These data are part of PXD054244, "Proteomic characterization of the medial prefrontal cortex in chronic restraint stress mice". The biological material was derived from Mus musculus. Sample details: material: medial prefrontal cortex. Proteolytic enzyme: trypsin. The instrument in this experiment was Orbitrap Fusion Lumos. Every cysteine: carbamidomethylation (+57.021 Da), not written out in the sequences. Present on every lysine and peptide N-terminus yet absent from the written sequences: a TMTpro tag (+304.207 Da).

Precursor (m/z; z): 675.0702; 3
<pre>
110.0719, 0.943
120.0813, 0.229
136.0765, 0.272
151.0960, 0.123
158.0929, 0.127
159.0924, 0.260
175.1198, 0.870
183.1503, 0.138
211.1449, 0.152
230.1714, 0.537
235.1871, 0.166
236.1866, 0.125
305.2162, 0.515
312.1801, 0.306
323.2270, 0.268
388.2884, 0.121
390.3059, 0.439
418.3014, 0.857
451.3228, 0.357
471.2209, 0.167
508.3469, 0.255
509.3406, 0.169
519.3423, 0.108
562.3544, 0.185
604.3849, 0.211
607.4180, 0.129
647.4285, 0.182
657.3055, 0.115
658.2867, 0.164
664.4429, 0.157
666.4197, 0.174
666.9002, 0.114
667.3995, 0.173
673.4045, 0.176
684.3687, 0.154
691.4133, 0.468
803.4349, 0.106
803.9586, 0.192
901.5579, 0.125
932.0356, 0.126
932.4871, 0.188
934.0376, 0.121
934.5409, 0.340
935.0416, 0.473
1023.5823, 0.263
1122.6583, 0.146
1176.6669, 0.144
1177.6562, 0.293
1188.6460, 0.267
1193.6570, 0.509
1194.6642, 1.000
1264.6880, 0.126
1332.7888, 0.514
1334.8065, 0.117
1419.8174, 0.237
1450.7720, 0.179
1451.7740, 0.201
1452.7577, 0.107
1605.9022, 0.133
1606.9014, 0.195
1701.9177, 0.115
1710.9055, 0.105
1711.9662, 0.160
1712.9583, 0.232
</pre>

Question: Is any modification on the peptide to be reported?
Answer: Nope.

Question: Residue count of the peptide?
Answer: Its length is 12 residues.

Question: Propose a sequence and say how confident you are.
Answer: IWSPLVTEEGKR (very high, 99%)

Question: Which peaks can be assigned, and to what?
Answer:
ion	m/z
y1	175.1198
b1	418.3014
tag ion	305.2162
y9	1332.7888
b3	691.4133
a1	390.3059
y6	1023.5823
imm W	159.0924
y10	1419.8174
b2	604.3849
y11 M+1	1606.9014
y3-17	647.4285
b3-18	673.4045
y9(2+) M+1	667.3995
y3	664.4429
y7	1122.6583
y11	1605.9022
y2	607.4180
y1-17	158.0929
b5	901.5579
y9(2+)	666.9002

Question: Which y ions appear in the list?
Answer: y1, y2, y3, y6, y7, y9, y10 and y11.

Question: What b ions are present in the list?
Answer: b1, b2, b3 and b5.

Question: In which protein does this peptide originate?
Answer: PDZ and LIM domain protein 1 (Pdlim1, O70400), residues 88 to 99.